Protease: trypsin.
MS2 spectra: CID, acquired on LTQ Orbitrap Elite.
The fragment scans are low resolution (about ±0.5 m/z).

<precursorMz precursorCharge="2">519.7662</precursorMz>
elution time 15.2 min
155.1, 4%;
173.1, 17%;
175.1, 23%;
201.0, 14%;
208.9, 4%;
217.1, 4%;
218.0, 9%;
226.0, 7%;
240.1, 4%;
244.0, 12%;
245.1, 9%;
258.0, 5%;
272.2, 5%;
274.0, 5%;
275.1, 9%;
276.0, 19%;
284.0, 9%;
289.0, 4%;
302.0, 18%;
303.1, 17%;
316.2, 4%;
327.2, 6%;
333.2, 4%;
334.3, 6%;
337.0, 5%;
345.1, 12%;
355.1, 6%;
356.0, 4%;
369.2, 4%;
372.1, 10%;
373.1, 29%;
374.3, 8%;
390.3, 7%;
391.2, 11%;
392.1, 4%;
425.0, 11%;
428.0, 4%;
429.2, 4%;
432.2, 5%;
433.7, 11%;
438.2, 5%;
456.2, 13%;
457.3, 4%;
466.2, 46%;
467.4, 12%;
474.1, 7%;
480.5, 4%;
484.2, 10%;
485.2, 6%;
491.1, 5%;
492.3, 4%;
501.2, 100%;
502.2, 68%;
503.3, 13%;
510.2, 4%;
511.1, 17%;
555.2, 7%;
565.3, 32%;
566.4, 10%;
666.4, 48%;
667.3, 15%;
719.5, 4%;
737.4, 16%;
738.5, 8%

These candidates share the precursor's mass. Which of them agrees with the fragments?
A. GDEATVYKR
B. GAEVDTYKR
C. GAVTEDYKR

A
Matched ions (b and y): 15 for A, 9 for B and 7 for C.

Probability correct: 99%
Assigned peaks: b2 173.1 | y1 175.1 | a3 274.0 | b3-H2O 284.0 | b3 302.0 | a4 345.1 | b4-H2O 355.1 | y6 2+ 369.2 | b4 373.1 | y7 2+ 433.7 | b5-H2O 456.2 | b5-H2O isotope 457.3 | y3 466.2 | y3 isotope 467.4 | b5 474.1 | b6-H2O 555.2 | y4 565.3 | y4 isotope 566.4 | y5 666.4 | y5 isotope 667.3 | y6 737.4 | y6 isotope 738.5